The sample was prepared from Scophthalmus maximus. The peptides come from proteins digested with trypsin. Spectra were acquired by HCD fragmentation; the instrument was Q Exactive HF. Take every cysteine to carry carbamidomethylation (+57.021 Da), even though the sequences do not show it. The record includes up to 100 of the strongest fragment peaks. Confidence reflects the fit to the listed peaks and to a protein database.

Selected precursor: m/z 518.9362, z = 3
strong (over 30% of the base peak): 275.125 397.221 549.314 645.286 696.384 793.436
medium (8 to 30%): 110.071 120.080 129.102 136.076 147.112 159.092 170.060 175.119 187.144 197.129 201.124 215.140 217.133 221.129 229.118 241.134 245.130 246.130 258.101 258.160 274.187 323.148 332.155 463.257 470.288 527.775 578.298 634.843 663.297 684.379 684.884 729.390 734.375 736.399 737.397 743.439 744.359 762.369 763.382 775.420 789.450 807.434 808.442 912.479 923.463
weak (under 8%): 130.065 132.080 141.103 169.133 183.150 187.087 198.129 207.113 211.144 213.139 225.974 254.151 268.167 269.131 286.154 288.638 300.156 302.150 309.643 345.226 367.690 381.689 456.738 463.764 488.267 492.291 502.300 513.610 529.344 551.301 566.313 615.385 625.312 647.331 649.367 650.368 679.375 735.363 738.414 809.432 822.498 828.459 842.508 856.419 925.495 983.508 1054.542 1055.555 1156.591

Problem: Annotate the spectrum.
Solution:
ion	m/z
y1 +R	175.119
y3 +GI	345.226
y4 +F	492.291
y5 +G	549.314
y6 +F	696.384
y7 +P	793.436
y7^2	397.221
b2 +HH	275.125
b5^2 +PFG	288.638
b6 +S	663.297
b6^2	332.155
b7 +V	762.369
b7^2	381.689
b6-H2O	645.286
b6-H2O^2	323.148
b7-H2O	744.359
a7	734.375
int VP-CO	169.133
int VP	197.129
int PF-CO	217.133
int PF	245.130
int PFG	302.150
H immonium	110.071
F immonium	120.080

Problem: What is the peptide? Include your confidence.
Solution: HHPFGSVPFGFGIR
Estimated confidence: 0.99
Probable co-eluting peptide: LDASVDFLR (2+), giving b2 229.118, b3 300.156, y5 649.367, y6 736.399, y7 807.434